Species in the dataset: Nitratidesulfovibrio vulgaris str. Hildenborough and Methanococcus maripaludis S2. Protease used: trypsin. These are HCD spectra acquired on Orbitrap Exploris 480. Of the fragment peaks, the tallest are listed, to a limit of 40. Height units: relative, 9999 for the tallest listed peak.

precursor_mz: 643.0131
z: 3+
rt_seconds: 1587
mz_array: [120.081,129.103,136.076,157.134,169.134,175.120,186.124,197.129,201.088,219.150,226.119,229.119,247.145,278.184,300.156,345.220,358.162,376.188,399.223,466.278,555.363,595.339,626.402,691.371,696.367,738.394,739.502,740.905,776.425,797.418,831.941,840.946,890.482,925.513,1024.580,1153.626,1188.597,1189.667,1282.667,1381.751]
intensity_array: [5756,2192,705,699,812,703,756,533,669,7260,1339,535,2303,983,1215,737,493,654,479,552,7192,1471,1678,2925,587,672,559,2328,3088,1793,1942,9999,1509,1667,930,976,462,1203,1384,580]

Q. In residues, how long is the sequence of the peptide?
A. The peptide is 16 residues long.

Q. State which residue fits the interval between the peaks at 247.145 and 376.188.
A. Between the peaks lies a gap of 129.043, matching glutamate (E), for which the residue mass is 129.043.

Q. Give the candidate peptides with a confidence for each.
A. FVEAVVEEVKTTEKYR, firm, 99%

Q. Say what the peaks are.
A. 120.081 imm. F, 136.076 imm. Y, 175.120 y1, 201.088 int EA, 219.150 a2, 229.119 int VE, 247.145 b2, 300.156 int VEA, 358.162 int VEE, 376.188 b3, 399.223 int VEAV, 466.278 y3, 691.371 y11++, 696.367 y5, 740.905 y12++, 776.425 y13++, 797.418 y6, 831.941 y14-H2O++, 840.946 y14++, 890.482 y15++, 925.513 y7, 1024.580 y8, 1153.626 y9, 1282.667 y10